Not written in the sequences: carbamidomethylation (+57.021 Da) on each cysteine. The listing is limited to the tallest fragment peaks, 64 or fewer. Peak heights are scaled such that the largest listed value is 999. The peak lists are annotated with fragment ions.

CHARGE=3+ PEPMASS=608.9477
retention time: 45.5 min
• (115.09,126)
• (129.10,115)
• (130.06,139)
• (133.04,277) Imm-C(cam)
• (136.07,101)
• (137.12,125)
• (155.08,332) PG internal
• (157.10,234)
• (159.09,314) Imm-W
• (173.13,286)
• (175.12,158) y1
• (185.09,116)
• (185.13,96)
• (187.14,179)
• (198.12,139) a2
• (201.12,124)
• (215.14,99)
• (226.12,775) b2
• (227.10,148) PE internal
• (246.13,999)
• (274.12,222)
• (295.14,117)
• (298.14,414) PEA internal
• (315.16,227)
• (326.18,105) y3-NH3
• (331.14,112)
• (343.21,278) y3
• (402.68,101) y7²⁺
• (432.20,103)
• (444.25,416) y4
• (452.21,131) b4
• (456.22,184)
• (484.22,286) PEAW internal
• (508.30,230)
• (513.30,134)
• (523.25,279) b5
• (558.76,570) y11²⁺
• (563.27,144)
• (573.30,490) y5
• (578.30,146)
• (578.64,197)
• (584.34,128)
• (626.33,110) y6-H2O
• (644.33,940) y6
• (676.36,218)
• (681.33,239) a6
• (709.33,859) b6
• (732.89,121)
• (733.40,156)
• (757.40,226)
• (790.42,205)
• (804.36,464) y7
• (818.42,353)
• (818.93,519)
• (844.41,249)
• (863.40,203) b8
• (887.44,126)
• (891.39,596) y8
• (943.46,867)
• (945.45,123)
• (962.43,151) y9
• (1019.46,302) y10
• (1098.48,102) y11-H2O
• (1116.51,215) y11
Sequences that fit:
1) PQPEAWPGASCAETPAR (0.99)
Mods: only the fixed ones
Formula: C78H117N23O26S
Explained intensity: 54%
Bonds covered: 13 of 16
Source protein: Ubiquitin thioesterase otulin (OTULIN, Q96BN8)
Residues: 7-23
Organism: Homo sapiens
Observed mass: 1823.821 Da

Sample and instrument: In terms of species, the sample is from Homo sapiens. Note that fragmentation was by HCD.